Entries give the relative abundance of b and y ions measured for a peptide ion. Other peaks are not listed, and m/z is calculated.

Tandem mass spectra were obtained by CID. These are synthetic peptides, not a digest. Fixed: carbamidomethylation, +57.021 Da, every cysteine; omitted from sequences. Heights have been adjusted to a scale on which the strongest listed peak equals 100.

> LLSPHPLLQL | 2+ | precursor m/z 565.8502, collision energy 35
-----
227.175 / 14 <b2>
260.160 / 5 <y2>
314.207 / 6 <b3>
360.724 / 2 <y6 2+>
373.245 / 2 <y3>
411.260 / 1 <b4>
436.274 / 2 <b8 2+>
452.766 / 9 <y8 2+>
486.329 / 50 <y4>
500.303 / 100 <b9 2+>
509.308 / 5 <y9 2+>
548.319 / 28 <b5>
583.381 / 15 <y5>
645.372 / 2 <b6>
720.440 / 3 <y6>
758.456 / 4 <b7>
817.493 / 11 <y7>
871.540 / 13 <b8>
904.525 / 44 <y8>
999.599 / 8 <b9>
1017.609 / 2 <y9>
-----

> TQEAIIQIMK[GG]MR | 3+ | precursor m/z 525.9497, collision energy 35
-----
175.119 / 14 <y1>
230.114 / 21 <b2>
274.652 / 2 <y3 2+>
306.159 / 17 <y2>
340.173 / 37 <y4 2+>
359.156 / 7 <b3>
396.715 / 13 <y5 2+>
430.193 / 6 <b4>
460.744 / 10 <y6 2+>
517.286 / 59 <y7 2+>
543.277 / 23 <b5>
548.297 / 34 <y3>
573.828 / 8 <y8 2+>
609.346 / 25 <y9 2+>
635.845 / 4 <b10 2+>
656.361 / 14 <b6>
673.868 / 100 <y10 2+>
679.338 / 52 <y4>
701.365 / 2 <b11 2+>
737.897 / 2 <y11 2+>
784.420 / 23 <b7>
792.422 / 30 <y5>
897.504 / 8 <b8>
920.480 / 7 <y6>
1033.565 / 2 <y7>
-----

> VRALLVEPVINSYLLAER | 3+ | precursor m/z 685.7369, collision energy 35
-----
244.645 / 6 <y4 2+>
277.195 / 6 <b5 2+>
304.162 / 18 <y2>
327.214 / 3 <b3>
375.199 / 56 <y3>
382.719 / 3 <y6 2+>
391.250 / 9 <b7 2+>
426.235 / 6 <y7 2+>
439.777 / 18 <b8 2+>
440.298 / 12 <b4>
483.256 / 15 <y8 2+>
488.283 / 50 <y4>
489.311 / 50 <b9 2+>
539.798 / 24 <y9 2+>
545.853 / 65 <b10 2+>
553.382 / 18 <b5>
589.332 / 26 <y10 2+>
601.367 / 62 <y5>
602.874 / 47 <b11 2+>
637.859 / 100 <y11 2+>
646.390 / 56 <b12 2+>
652.450 / 62 <b6>
702.380 / 9 <y12 2+>
727.922 / 47 <b13 2+>
751.914 / 12 <y13 2+>
764.430 / 29 <y6>
781.493 / 76 <b7>
784.464 / 82 <b14 2+>
808.456 / 6 <y14 2+>
841.006 / 88 <b15 2+>
851.462 / 29 <y7>
864.998 / 18 <y15 2+>
876.525 / 53 <b16 2+>
878.546 / 9 <b8>
900.517 / 9 <y16 2+>
941.046 / 24 <b17 2+>
965.505 / 53 <y8>
977.614 / 41 <b9>
978.568 / 21 <y17 2+>
1078.589 / 21 <y9>
1090.698 / 12 <b10>
1204.741 / 3 <b11>
1274.710 / 9 <y11>
-----

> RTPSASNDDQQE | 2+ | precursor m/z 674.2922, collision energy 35
-----
258.156 / 12 <b2>
276.119 / 9 <y2>
404.178 / 4 <y3>
472.707 / 3 <b9 2+>
513.278 / 42 <b5>
519.205 / 8 <y4>
536.736 / 13 <b10 2+>
600.310 / 100 <b6>
634.231 / 7 <y5>
714.353 / 15 <b7>
748.274 / 6 <y6>
829.380 / 14 <b8>
835.306 / 24 <y7>
944.407 / 21 <b9>
1072.465 / 35 <b10>
1200.524 / 3 <b11>
-----

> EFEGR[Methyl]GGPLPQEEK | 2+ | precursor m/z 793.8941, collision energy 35
-----
276.155 / 5 <y2>
405.198 / 3 <y3>
406.161 / 1 <b3>
449.237 / 1 <y8 2+>
479.243 / 1 <b9 2+>
527.769 / 1 <b10 2+>
533.257 / 2 <y4>
562.807 / 2 <y10 2+>
591.799 / 28 <b11 2+>
630.309 / 69 <y5>
633.299 / 4 <b5>
655.839 / 10 <y12 2+>
690.321 / 3 <b6>
720.841 / 4 <b13 2+>
729.373 / 37 <y13 2+>
743.393 / 2 <y6>
747.342 / 6 <b7>
840.446 / 5 <y7>
844.395 / 3 <b8>
897.468 / 4 <y8>
954.489 / 11 <y9>
957.479 / 100 <b9>
1054.532 / 2 <b10>
1124.606 / 1 <y10>
1181.627 / 2 <y11>
1182.590 / 12 <b11>
1310.670 / 2 <y12>
1311.633 / 20 <b12>
1440.675 / 10 <b13>
-----

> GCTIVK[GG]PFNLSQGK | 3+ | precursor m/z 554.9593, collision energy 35
-----
218.059 / 9 <b2>
319.107 / 6 <b3>
323.680 / 3 <y6 2+>
332.193 / 3 <y3>
387.202 / 3 <b6 2+>
419.225 / 8 <y4>
432.191 / 7 <b4>
445.740 / 27 <y8 2+>
509.263 / 1 <b8 2+>
531.260 / 9 <b5>
532.309 / 9 <y5>
566.809 / 36 <y9 2+>
616.343 / 100 <y10 2+>
622.826 / 2 <b10 2+>
646.352 / 8 <y6>
666.342 / 1 <b11 2+>
672.885 / 31 <y11 2+>
723.409 / 77 <y12 2+>
730.372 / 2 <b12 2+>
758.882 / 1 <b13 2+>
773.397 / 9 <b6>
793.420 / 2 <y7>
803.424 / 2 <y13 2+>
890.473 / 11 <y8>
-----